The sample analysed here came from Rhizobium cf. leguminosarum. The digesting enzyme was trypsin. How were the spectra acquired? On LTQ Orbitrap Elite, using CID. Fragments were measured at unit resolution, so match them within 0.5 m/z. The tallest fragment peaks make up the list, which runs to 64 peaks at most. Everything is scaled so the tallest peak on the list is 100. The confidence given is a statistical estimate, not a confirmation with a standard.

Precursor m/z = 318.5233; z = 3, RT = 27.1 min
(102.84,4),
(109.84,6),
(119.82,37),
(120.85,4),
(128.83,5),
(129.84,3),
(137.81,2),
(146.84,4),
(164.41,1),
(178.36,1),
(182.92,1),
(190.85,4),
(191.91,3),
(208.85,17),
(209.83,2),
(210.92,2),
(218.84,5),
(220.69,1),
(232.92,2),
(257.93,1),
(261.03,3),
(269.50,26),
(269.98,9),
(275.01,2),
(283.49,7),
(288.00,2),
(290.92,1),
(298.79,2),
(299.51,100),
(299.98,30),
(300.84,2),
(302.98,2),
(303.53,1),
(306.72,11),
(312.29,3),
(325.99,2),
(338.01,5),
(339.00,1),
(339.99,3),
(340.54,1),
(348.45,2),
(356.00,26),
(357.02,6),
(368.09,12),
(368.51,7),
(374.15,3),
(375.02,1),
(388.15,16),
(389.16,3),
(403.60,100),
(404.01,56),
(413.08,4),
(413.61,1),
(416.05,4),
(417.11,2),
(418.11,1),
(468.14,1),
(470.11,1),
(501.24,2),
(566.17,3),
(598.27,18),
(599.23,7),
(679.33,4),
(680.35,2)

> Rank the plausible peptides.
FAHPLLQK (0.99)

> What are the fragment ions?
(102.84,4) [n/a],
(109.84,6) [n/a],
(119.82,37) [immonium F],
(120.85,4) [n/a],
(128.83,5) [n/a],
(129.84,3) [n/a],
(137.81,2) [n/a],
(146.84,4) [y1],
(164.41,1) [n/a],
(178.36,1) [n/a],
(182.92,1) [n/a],
(190.85,4) [n/a],
(191.91,3) [n/a],
(208.85,17) [n/a],
(209.83,2) [n/a],
(210.92,2) [n/a],
(218.84,5) [n/a],
(220.69,1) [n/a],
(232.92,2) [n/a],
(257.93,1) [n/a],
(261.03,3) [n/a],
(269.50,26) [y7^3],
(269.98,9) [n/a],
(275.01,2) [y2],
(283.49,7) [b5^2],
(288.00,2) [n/a],
(290.92,1) [n/a],
(298.79,2) [n/a],
(299.51,100) [y5^2],
(299.98,30) [n/a],
(300.84,2) [n/a],
(302.98,2) [n/a],
(303.53,1) [n/a],
(306.72,11) [n/a],
(312.29,3) [n/a],
(325.99,2) [n/a],
(338.01,5) [b3-18],
(339.00,1) [n/a],
(339.99,3) [n/a],
(340.54,1) [n/a],
(348.45,2) [n/a],
(356.00,26) [b3],
(357.02,6) [b3 iso1],
(368.09,12) [y6^2],
(368.51,7) [n/a],
(374.15,3) [n/a],
(375.02,1) [n/a],
(388.15,16) [y3],
(389.16,3) [y3 iso1],
(403.60,100) [y7^2],
(404.01,56) [n/a],
(413.08,4) [n/a],
(413.61,1) [n/a],
(416.05,4) [n/a],
(417.11,2) [n/a],
(418.11,1) [n/a],
(468.14,1) [n/a],
(470.11,1) [n/a],
(501.24,2) [n/a],
(566.17,3) [b5],
(598.27,18) [y5],
(599.23,7) [y5 iso1],
(679.33,4) [b6],
(680.35,2) [b6 iso1]

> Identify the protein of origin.
Small ribosomal subunit protein uS17 (rpsQ, B5ZYU4, Rhizobium leguminosarum), residues 27 to 34; the same sequence is also encoded elsewhere (other genes: 1).

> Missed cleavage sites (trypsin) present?
None present.